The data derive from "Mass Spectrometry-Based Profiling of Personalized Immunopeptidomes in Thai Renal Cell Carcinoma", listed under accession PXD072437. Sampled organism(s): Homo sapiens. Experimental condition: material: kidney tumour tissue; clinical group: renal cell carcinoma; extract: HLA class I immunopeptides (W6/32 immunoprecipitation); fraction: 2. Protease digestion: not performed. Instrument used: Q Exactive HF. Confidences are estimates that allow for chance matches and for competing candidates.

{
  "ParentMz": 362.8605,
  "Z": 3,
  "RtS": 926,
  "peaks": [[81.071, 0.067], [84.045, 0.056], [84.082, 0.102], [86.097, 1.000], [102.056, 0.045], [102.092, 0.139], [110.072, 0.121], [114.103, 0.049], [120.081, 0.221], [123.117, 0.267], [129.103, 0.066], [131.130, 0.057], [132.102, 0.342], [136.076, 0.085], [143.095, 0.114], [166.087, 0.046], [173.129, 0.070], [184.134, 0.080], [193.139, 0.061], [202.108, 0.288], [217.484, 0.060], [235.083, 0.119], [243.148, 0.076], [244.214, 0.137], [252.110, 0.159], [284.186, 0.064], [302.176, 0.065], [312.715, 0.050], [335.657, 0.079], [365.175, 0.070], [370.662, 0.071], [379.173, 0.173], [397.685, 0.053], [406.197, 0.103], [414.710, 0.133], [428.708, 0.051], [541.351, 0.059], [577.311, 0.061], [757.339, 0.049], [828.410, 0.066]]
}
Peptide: NHFDRSVVL
ID confidence: 0.98
Mods: none; Elemental formula: C48H75N15O14; Error: -1.9 ppm; Intensity explained: 48%; Backbone bonds with an ion: 5 of 8; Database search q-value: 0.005; From protein: Transmembrane protein 131-like (TMEM131L, A2VDJ0); Organism: Homo sapiens; Observed mass: 1085.560 Da
Marked peaks:
y1: 132.102
b2: 252.110
b5++: 335.657
b6: 757.339
b6++: 379.173
b7++: 428.708
b2-NH3: 235.083
b6-NH3++: 370.662
imm(L/I): 86.097
imm(H): 110.072
imm(F): 120.081